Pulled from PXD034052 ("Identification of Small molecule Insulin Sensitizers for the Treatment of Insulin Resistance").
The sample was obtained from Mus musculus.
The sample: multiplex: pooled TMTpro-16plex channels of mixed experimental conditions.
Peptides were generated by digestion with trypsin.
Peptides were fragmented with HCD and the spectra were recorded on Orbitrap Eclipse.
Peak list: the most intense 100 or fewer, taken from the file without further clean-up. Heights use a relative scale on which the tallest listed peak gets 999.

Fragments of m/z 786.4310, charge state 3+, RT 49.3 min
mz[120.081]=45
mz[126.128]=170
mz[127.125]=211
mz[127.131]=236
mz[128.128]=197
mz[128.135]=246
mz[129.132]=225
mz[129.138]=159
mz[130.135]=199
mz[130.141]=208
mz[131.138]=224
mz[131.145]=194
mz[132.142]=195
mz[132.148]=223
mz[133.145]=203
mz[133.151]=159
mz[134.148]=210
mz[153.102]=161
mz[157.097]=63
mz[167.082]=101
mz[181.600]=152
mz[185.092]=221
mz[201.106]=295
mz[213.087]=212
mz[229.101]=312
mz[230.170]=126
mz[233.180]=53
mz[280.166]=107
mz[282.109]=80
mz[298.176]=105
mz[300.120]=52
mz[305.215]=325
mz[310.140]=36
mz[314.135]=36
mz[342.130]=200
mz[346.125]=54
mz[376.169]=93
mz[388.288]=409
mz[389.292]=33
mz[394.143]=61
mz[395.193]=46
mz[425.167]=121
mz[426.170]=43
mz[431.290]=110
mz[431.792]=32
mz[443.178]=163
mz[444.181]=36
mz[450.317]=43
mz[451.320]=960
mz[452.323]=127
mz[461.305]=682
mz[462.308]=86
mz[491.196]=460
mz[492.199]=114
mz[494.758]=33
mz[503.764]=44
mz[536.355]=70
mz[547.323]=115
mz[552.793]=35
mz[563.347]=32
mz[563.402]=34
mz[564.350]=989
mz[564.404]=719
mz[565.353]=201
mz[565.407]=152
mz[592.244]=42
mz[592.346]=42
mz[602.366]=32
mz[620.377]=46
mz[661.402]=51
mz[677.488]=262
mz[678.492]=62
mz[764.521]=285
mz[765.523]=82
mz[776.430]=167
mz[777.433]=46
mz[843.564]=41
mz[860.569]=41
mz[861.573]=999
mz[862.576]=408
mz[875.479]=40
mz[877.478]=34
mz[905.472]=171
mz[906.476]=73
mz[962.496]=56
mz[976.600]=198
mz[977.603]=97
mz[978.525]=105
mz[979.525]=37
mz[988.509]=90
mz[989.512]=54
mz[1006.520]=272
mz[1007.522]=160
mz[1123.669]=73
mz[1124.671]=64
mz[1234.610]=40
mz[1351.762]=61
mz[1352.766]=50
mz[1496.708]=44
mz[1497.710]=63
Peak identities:
m/z 120.081: imm(F)
m/z 126.128: reporter ion
m/z 127.125: reporter ion
m/z 127.131: reporter ion
m/z 128.128: reporter ion
m/z 128.135: reporter ion
m/z 129.132: reporter ion
m/z 129.138: reporter ion
m/z 130.135: reporter ion
m/z 130.141: reporter ion
m/z 131.138: reporter ion
m/z 131.145: reporter ion
m/z 132.142: reporter ion
m/z 132.148: reporter ion
m/z 133.145: reporter ion
m/z 133.151: reporter ion
m/z 134.148: reporter ion
m/z 157.097: PS-CO internal
m/z 167.082: PS-H2O internal
m/z 185.092: PS internal
m/z 201.106: PM-CO internal
m/z 213.087: PD internal
m/z 229.101: PM internal
m/z 280.166: PSL-H2O internal
m/z 282.109: DPS-H2O internal
m/z 298.176: PSL internal
m/z 300.120: DPS internal
m/z 305.215: whole tag
m/z 342.130: PDE internal
m/z 346.125: DET internal
m/z 376.169: PMF internal
m/z 394.143: MFD internal
m/z 431.290: y5++
m/z 431.792: y5++ M+1
m/z 443.178: PDET internal
m/z 444.181: PDET internal M+1
m/z 451.320: y1+
m/z 452.323: y1+ M+1
m/z 491.196: PMFD internal
m/z 492.199: PMFD internal M+1
m/z 494.758: b6-H2O++
m/z 503.764: b6++
m/z 536.355: a2+
m/z 547.323: b2-NH3+
m/z 564.350: b2+
m/z 564.404: y2+
m/z 565.353: b2+ M+1
m/z 565.407: y2+ M+1
m/z 661.402: b3+
m/z 677.488: y3+
m/z 678.492: y3+ M+1
m/z 764.521: y4+
m/z 765.523: y4+ M+1
m/z 776.430: b4+
m/z 777.433: b4+ M+1
m/z 843.564: y5-H2O+
m/z 861.573: y5+
m/z 862.576: y5+ M+1
m/z 877.478: a5+
m/z 905.472: b5+
m/z 906.476: b5+ M+1
m/z 976.600: y6+
m/z 977.603: y6+ M+1
m/z 978.525: a6+
m/z 979.525: a6+ M+1
m/z 988.509: b6-H2O+
m/z 989.512: b6-H2O+ M+1
m/z 1006.520: b6+
m/z 1007.522: b6+ M+1
m/z 1123.669: y7+
m/z 1124.671: y7+ M+1
m/z 1234.610: b8+
m/z 1351.762: y9+
m/z 1352.766: y9+ M+1
m/z 1496.708: b10+
m/z 1497.710: b10+ M+1
Proposed peptide: MK[+304.2071]PDETPMFDPSLLK[+304.2071]
Assignment confidence: 99%
Monoisotopic mass: 2356.2668 Da
Mass error: +1.9 ppm
Bonds covered: 12 of 14
From protein: Glucosamine 6-phosphate N-acetyltransferase (Gnpnat1, Q9JK38)
Measured neutral mass: 2356.271 Da
Stretches of unproven order: M1-K2, P7-M8